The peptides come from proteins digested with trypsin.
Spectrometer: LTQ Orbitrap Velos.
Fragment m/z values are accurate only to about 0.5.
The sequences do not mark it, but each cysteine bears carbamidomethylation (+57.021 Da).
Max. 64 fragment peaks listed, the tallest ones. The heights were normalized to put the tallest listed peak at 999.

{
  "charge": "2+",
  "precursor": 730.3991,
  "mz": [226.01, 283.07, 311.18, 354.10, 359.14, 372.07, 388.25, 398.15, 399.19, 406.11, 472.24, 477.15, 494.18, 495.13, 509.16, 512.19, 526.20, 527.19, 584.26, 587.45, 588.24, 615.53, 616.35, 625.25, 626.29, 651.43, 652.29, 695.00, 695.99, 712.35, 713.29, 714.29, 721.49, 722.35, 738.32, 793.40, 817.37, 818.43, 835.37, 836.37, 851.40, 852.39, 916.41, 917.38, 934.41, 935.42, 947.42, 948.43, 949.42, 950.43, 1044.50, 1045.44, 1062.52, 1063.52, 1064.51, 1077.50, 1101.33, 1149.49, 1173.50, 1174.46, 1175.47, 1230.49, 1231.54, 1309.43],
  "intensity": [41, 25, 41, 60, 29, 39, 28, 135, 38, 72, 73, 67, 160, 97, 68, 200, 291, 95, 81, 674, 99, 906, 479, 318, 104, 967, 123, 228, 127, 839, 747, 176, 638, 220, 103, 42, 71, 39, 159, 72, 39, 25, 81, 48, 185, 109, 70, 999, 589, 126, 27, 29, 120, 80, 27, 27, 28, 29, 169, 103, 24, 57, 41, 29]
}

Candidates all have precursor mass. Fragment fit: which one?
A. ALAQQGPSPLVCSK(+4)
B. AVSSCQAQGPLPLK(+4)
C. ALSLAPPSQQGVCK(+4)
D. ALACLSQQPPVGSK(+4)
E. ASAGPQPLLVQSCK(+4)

Candidate E: ASAGPQPLLVQSCK(+4). Tally of matched b and y ions: 6 for A, 2 for B, 5 for C, 6 for D and 20 for E.

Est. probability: 99%
Marked peaks:
y2: 311.18
y3: 398.15
y3 M+1: 399.19
b6-H2O: 494.18
y4-NH3: 509.16
b6: 512.19
y4: 526.20
y4 M+1: 527.19
y10++: 587.45
y11++: 615.53
y5: 625.25
y5 M+1: 626.29
y12++: 651.43
y13++: 695.00
parent-H2O++: 721.49
y6: 738.32
b9-H2O: 817.37
b9: 835.37
b9 M+1: 836.37
y7: 851.40
y7 M+1: 852.39
b10-H2O: 916.41
b10: 934.41
b10 M+1: 935.42
y8: 948.43
y8 M+1: 949.42
b11-H2O: 1044.50
b11-NH3: 1045.44
b11: 1062.52
b11 M+1: 1063.52
b12: 1149.49
y10: 1173.50
y10 M+1: 1174.46
y11: 1230.49
y11 M+1: 1231.54